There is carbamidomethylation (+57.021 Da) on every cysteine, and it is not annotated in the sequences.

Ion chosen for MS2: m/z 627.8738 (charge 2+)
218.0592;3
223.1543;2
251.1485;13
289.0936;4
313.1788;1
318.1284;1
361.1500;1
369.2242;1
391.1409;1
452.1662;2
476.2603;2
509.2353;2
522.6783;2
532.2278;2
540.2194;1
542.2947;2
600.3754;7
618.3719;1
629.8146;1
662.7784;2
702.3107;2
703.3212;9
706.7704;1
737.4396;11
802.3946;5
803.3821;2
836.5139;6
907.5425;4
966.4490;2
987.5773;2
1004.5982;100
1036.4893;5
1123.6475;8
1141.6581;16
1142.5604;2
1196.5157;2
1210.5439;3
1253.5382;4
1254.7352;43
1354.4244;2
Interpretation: LHPAVHAGILAR (0.99)
Modified residues: none; Elemental formula: C57H95N19O13; Bonds covered: 6 of 11; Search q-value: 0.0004; Source protein: Bifunctional purine biosynthesis protein ATIC (Atic, Q9CWJ9); Protein positions: 68-79; Measured neutral mass: 1253.733 Da
Ion assignments: 223.1543 a2, 251.1485 b2, 369.2242 y7++, 476.2603 int(PAVHA), 600.3754 y6, 737.4396 y7, 836.5139 y8, 907.5425 y9, 987.5773 y10-NH3, 1004.5982 y10, 1141.6581 y11, 1254.7352 parent

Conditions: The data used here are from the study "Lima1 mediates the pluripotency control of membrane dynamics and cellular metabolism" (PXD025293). Taxon: Mus musculus. Experimental condition: treatment: proximity-dependent biotinylation of Lima1 interactors; extract: anti-biotin antibody enrichment of biotinylated peptides. The proteins were cleaved with trypsin. MS/MS acquired on timsTOF Pro. Fragment peaks have been charge-reduced to 1+ wherever their charge could be determined.